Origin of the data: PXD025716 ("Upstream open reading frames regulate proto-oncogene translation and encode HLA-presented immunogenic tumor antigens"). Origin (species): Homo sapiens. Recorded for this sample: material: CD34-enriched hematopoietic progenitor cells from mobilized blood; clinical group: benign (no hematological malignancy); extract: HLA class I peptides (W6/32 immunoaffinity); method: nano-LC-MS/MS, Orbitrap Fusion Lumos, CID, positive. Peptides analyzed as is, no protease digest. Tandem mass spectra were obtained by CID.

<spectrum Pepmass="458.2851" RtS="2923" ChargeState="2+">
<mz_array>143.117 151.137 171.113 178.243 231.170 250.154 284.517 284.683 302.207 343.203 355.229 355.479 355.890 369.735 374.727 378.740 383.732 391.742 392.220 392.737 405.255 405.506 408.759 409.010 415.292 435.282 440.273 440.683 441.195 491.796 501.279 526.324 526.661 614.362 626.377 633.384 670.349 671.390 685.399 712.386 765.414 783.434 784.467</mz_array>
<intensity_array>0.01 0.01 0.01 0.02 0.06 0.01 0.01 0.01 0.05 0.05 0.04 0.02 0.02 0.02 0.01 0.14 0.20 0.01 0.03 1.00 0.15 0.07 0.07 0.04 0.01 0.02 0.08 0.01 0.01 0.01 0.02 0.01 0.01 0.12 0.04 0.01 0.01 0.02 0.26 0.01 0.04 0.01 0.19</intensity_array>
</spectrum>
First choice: SRSVALAVL
Reliability: near certain
Error: +0.8 ppm | Explained intensity: 67% | Protein: Beta-2-microglobulin (B2M, P61769) | Position in protein: 2-10 | Measured neutral mass: 914.556 Da
Labelled peaks:
143.12 int(VA-CO)
171.11 int(VA)
231.17 y2
302.21 y3
343.20 b7++
383.73 b8-H2O++
392.74 b8++
415.29 y4
501.28 b5
614.36 b6
685.40 b7
784.47 b8